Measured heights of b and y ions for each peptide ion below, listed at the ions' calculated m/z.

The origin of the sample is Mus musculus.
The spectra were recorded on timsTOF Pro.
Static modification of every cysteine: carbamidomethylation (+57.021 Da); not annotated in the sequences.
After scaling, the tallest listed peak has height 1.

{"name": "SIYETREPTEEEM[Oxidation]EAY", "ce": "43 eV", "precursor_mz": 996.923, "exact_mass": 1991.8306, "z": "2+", "ions": [[382.1609, 0.73, "y(3)"], [493.2293, 0.45, "b(4)"], [529.1963, 0.63, "y(4)"], [594.2770, 0.18, "b(5)"], [658.2389, 0.94, "y(5)"], [750.3781, 0.50, "b(6)"], [787.2814, 0.30, "y(6)"], [879.4207, 1.00, "b(7)"], [916.3240, 0.19, "y(7)"], [1017.3718, 0.40, "y(8)"], [1077.5211, 0.32, "b(9)"]]}

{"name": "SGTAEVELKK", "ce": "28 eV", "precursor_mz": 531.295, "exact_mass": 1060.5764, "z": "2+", "ions": [[388.2918, 0.35, "y(3)"], [517.3344, 0.22, "y(4)"], [545.2566, 0.11, "b(6)"], [616.4028, 0.20, "y(5)"], [674.2991, 0.22, "b(7)"], [745.4454, 0.32, "y(6)"], [787.3832, 0.10, "b(8)"], [816.4825, 1.00, "y(7)"], [917.5302, 0.28, "y(8)"], [974.5517, 0.18, "y(9)"]]}

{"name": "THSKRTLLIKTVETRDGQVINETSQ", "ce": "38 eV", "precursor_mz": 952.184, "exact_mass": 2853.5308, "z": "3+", "ions": [[464.1987, 0.40, "y(4)"], [525.8246, 0.56, "b(9)++"], [578.2416, 1.00, "y(5)"], [589.8721, 0.84, "b(10)++"], [610.3420, 0.79, "b(5)"], [640.3959, 0.96, "b(11)++"], [691.3257, 0.74, "y(6)"], [790.3941, 0.99, "y(7)"], [883.0258, 0.11, "b(15)++"], [940.5392, 0.68, "b(16)++"], [1082.6135, 0.49, "b(19)++"]]}

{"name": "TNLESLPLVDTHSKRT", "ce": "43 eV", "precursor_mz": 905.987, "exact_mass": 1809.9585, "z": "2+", "ions": [[329.1819, 0.35, "b(3)"], [491.2936, 0.89, "y(4)"], [545.2566, 0.50, "b(5)"], [628.3525, 0.17, "y(5)"], [658.3406, 0.44, "b(6)"], [729.4002, 0.31, "y(6)"], [844.4272, 0.37, "y(7)"], [868.4775, 0.71, "b(8)"], [943.4955, 0.78, "y(8)"], [967.5459, 1.00, "b(9)"], [1082.5729, 0.45, "b(10)"]]}

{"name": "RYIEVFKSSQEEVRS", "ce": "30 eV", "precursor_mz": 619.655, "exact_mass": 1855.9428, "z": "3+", "ions": [[490.2620, 0.78, "y(4)"], [525.2647, 1.00, "y(9)++"], [598.7990, 0.31, "y(10)++"], [619.3046, 0.98, "y(5)"], [661.3668, 0.64, "b(5)"], [747.3632, 0.75, "y(6)"], [808.4352, 0.78, "b(6)"], [834.3952, 0.88, "y(7)"], [921.4272, 0.96, "y(8)"]]}

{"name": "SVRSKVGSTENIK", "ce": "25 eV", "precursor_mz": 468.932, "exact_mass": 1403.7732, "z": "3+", "ions": [[329.2057, 0.38, "b(6)++"], [343.2088, 0.29, "b(3)"], [357.7165, 0.54, "b(7)++"], [374.2398, 0.47, "y(3)"], [424.2296, 0.47, "y(8)++"], [430.2408, 0.32, "b(4)"], [451.7563, 0.67, "b(9)++"], [503.2824, 0.44, "y(4)"], [516.2776, 0.75, "b(10)++"], [531.7931, 0.38, "y(10)++"], [558.3358, 0.89, "b(5)"], [573.2991, 0.47, "b(11)++"], [604.3301, 0.66, "y(5)"], [609.8437, 0.45, "y(11)++"], [629.8411, 0.71, "b(12)++"], [657.4042, 0.35, "b(6)"], [659.3779, 0.59, "y(12)++"], [691.3621, 0.77, "y(6)"], [714.4257, 0.44, "b(7)"], [748.3835, 1.00, "y(7)"], [801.4577, 0.23, "b(8)"], [847.4520, 0.45, "y(8)"]]}